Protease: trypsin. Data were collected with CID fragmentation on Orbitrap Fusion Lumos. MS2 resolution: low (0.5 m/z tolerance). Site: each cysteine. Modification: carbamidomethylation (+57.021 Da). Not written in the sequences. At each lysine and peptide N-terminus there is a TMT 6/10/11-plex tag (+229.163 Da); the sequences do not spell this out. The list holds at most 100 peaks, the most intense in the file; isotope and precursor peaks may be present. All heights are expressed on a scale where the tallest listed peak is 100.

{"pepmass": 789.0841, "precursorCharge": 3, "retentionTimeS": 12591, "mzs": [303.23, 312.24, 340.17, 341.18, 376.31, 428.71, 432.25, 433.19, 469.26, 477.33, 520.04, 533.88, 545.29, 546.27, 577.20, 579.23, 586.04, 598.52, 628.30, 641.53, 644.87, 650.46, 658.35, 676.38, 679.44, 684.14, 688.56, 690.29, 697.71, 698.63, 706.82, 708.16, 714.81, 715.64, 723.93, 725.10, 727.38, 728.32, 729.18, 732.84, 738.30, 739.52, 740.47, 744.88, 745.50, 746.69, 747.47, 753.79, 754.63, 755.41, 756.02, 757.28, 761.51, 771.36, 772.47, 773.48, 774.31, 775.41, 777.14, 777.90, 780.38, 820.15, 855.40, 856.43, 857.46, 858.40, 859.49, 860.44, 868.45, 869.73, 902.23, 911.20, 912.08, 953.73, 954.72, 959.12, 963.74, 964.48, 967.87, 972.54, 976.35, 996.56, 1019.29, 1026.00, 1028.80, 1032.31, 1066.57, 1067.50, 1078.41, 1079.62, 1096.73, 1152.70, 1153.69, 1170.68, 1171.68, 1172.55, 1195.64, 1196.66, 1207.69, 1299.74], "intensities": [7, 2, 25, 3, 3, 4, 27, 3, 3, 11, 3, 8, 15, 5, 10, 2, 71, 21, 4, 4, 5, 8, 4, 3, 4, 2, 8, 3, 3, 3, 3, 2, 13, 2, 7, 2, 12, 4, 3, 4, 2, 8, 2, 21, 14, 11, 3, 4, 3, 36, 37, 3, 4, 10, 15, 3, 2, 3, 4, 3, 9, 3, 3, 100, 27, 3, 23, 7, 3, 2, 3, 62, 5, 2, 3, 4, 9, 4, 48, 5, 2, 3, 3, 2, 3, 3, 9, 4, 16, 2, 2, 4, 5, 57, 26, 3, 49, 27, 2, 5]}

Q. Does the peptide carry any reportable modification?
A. None.

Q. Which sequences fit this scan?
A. DAPDVEPLEPTLSNIIEQR [very strong]

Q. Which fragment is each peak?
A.
* 303.23 = y2
* 432.25 = y3
* 433.19 = y3 M+1
* 477.33 = b7^2
* 533.88 = b8^2
* 545.29 = y4
* 546.27 = y4 M+1
* 586.04 = y10^2
* 598.52 = b9^2
* 628.30 = b4
* 650.46 = y11^2
* 658.35 = y5
* 688.56 = b11-18^2
* 727.38 = b5
* 728.32 = b5 M+1
* 744.88 = b12-18^2
* 755.41 = y13^2
* 772.47 = y6
* 773.48 = y6 M+1
* 820.15 = y14^2
* 856.43 = b6
* 857.46 = b6 M+1
* 859.49 = y7
* 860.44 = y7 M+1
* 911.20 = b15^2
* 967.87 = b16^2
* 972.54 = y8
* 1066.57 = b8
* 1067.50 = b8 M+1
* 1170.68 = y10
* 1171.68 = y10 M+1
* 1195.64 = b9
* 1196.66 = b9 M+1
* 1299.74 = y11

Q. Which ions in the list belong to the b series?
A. b4, b5, b6, b7, b8, b9, b15 and b16.

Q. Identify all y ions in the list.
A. y2, y3, y4, y5, y6, y7, y8, y10, y11, y13 and y14.